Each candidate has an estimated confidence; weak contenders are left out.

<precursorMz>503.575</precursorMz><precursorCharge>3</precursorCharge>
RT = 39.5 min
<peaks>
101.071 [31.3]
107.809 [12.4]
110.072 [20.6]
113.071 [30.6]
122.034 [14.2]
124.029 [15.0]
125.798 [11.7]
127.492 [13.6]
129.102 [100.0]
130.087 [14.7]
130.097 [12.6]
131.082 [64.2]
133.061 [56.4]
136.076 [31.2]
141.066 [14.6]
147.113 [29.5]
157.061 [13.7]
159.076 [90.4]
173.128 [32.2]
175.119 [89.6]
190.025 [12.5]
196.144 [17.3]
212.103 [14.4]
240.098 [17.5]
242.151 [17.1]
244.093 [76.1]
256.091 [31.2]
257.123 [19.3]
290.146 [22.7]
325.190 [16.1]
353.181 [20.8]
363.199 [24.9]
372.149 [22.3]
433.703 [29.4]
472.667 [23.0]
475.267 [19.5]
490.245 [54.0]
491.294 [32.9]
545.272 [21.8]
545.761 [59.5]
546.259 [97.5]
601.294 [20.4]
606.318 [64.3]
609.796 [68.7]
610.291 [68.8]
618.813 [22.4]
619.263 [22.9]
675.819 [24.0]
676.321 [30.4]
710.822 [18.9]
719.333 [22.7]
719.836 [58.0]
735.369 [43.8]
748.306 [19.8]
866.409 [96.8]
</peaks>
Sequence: ASDQQLMEDKTSR
Posterior probability: 0.99
Could also be: n/a
Mods: none
Formula: C59H101N19O25S
Intensity explained: 54%
Backbone bonds with an ion: 9 of 12
Residues the ladder does not order: D3-Q5, T11-S12
Ion assignments: 175.119 y1, 363.199 y3, 491.294 y4, 606.318 y5, 735.369 y6, 866.409 y7, 433.703 y7++, 490.245 y8++, 675.819 y11++, 719.333 y12++, 159.076 b2, 545.272 y9-H2O++, 545.761 y9-NH3++, 609.796 y10-NH3++, 710.822 y12-NH3++, 141.066 b2-H2O, 256.091 b3-H2O, 131.082 a2, 242.151 internal-QL, 244.093 internal-DQ, 257.123 internal-QQ, 372.149 internal-DQQ, 101.071 Imm-Q, 676.321 y11++ iso1

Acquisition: Taxonomy: Homo sapiens. Experimental condition: method: Q Exactive, LC-MS/MS. Fragmentation was done with HCD.